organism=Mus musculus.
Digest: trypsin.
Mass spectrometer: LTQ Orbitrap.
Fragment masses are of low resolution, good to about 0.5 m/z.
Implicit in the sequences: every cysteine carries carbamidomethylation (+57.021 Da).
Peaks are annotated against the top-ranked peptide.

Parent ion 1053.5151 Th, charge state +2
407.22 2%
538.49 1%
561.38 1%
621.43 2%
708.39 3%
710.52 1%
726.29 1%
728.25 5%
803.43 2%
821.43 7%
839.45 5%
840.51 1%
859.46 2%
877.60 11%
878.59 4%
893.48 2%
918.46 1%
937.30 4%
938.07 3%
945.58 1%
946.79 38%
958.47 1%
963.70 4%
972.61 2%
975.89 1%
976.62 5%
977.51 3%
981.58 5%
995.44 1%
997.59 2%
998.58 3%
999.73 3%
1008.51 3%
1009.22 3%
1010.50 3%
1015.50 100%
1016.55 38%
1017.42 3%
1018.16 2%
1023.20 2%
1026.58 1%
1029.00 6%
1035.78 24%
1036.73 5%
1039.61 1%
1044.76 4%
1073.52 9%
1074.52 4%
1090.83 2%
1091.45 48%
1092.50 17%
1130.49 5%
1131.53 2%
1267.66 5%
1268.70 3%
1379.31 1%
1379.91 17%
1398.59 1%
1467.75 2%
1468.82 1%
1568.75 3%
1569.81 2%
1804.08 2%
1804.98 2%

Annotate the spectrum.
918.46 (y_7), 1015.50 (y_8), 1130.49 (y_9), 1467.75 (y_12), 1568.75 (y_13), 946.79 (y_16 2+), 839.45 (b_8), 976.62 (b_9), 1091.45 (b_10), 803.43 (y_6-H2O), 998.58 (y_8-NH3), 958.47 (b_9-H2O), 1073.52 (b_10-H2O), 1044.76 (prec-H2O 2+), 840.51 (b_8 iso1), 977.51 (b_9 iso1), 1016.55 (y_8 iso1), 1092.50 (b_10 iso1), 1131.53 (y_9 iso1), 1468.82 (y_12 iso1), 1569.81 (y_13 iso1)

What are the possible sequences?
VDHSVTSLHDPPLFEEQR (prob. 99%)